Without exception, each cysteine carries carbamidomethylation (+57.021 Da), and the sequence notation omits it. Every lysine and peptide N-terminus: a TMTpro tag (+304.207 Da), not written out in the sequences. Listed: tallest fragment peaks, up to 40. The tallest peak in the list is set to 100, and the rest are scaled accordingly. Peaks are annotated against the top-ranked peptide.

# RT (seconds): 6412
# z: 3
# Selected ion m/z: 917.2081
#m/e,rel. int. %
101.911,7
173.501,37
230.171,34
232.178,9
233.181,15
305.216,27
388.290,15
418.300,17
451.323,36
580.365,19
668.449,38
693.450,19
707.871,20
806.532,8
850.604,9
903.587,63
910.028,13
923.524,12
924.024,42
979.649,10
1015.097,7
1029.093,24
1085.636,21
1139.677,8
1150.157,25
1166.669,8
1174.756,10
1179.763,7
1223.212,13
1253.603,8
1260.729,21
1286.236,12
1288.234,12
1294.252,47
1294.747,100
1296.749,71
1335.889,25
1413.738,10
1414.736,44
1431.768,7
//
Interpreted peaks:
451.323	y(1)
580.365	y(2)
693.450	y(3)
806.532	y(4)
903.587	y(5)
1335.889	y(6)
668.449	y(6)²⁺
1166.669	y(11)²⁺
418.300	b(1)
850.604	b(2)
979.649	b(3)
1139.677	b(4)
1414.736	b(6)
707.871	b(6)²⁺
924.024	b(7)²⁺
1029.093	b(9)²⁺
1085.636	b(10)²⁺
1150.157	b(11)²⁺
305.216	intact tag
Best candidate: LKECCDKPLLEK, probability 0.99
Chemical formula: C97[13C]28H213N21[15N]8O33S2 | Theoretical neutral mass: 2748.6024 Da | Error: +0.0 ppm | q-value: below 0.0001 | Order not shown by the fragments: C5-D6

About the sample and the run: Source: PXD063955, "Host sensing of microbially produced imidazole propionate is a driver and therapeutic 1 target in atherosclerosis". Sample organism: Mus musculus. Proteins were proteolysed with trypsin. For these measurements the instrument was Orbitrap Fusion and fragmentation was done by HCD.